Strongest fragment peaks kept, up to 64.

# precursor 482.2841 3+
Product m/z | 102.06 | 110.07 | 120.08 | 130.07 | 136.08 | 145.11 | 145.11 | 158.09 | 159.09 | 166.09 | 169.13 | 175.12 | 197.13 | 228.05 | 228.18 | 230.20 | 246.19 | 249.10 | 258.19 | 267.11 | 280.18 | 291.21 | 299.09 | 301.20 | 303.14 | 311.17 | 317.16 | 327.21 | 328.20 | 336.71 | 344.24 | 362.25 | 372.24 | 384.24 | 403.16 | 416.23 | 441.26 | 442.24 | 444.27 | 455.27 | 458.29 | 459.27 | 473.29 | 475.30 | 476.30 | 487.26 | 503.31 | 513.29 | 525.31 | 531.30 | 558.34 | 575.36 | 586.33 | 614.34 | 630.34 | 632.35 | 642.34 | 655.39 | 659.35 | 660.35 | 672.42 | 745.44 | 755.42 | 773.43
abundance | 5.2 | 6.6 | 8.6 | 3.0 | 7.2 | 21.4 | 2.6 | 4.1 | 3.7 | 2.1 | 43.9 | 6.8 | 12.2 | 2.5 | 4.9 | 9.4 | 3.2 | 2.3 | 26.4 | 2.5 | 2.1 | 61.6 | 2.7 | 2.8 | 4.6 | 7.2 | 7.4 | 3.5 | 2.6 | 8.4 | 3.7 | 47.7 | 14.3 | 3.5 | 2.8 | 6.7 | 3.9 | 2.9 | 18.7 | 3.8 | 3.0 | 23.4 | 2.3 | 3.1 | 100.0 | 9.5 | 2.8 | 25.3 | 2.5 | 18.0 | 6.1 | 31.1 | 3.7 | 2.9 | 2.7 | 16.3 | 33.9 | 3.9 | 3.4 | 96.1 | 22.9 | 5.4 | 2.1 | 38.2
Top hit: [+144.1021]-LWSELPVNAK[+144.1021]
Estimated probability: 0.99
Not ruled out: none in contention
Calculated mass: 1443.8329 Da
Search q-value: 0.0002
From protein: EF-hand calcium-binding domain-containing protein 6 (Efcab6, Q6P1E8)
Species: Mus musculus
Measured neutral mass: 1443.830 Da
Annotated peaks: {"476.30": "y3", "660.35": "b4", "291.21": "y1", "362.25": "y2", "169.13": "int(PV-CO)", "773.43": "b5", "642.34": "b4-H2O", "575.36": "y4", "258.19": "b1", "513.29": "b3-H2O", "459.27": "y3-NH3", "672.42": "y5", "145.11": "cleaved tag", "444.27": "b2", "531.30": "b3", "632.35": "a4", "197.13": "int(PV)", "230.20": "a1", "336.71": "y5++", "311.17": "int(PVN)", "558.34": "y4-NH3", "745.44": "a5", "102.06": "immonium E", "655.39": "y5-NH3", "159.09": "immonium W", "344.24": "y2-H2O", "458.29": "y3-H2O", "503.31": "a3", "403.16": "int(WSE)", "328.20": "y5-NH3++", "755.42": "b5-H2O"}

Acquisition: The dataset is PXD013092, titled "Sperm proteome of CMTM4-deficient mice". Organism of origin: Mus musculus. Sample conditions: material: sperm; itraq mix: Cmtm4 knockout and wild type. Proteolysis was carried out with trypsin. MS instrument: Q Exactive.